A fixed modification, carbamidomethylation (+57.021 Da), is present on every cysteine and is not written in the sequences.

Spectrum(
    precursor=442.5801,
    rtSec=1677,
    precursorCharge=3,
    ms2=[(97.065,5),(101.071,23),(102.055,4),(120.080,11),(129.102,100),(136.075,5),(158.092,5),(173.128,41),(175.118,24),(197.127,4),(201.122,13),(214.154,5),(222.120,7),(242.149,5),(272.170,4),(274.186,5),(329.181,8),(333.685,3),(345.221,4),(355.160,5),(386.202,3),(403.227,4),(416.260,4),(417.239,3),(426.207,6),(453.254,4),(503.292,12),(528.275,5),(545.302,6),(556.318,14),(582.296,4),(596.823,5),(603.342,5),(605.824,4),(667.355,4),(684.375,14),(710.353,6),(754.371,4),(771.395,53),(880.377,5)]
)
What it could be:
* RPAAGEQLSALGR, probability 99%
Molecular formula: C55H96N20O18
Theoretical neutral mass: 1324.7211 Da
Precursor error: -2.0 ppm
Bonds covered: 7 of 12
From protein: Signal recognition particle protein (ffh, A0A0K2GG99)
Location: 140-152
Order taken from the database: R1-G5, L11-G12
Annotated peaks:
- imm. Q, 101.07
- imm. E, 102.06
- y1-17, 158.09
- y1, 175.12
- y3, 345.22
- y4, 416.26
- b5, 453.25
- y5, 503.29
- y11-17^2+, 528.28
- b6, 582.30
- b7, 710.35

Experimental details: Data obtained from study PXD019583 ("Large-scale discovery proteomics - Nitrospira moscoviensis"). Sample organism: Nitrospira moscoviensis. Cleavage enzyme: trypsin. Run on Q Exactive.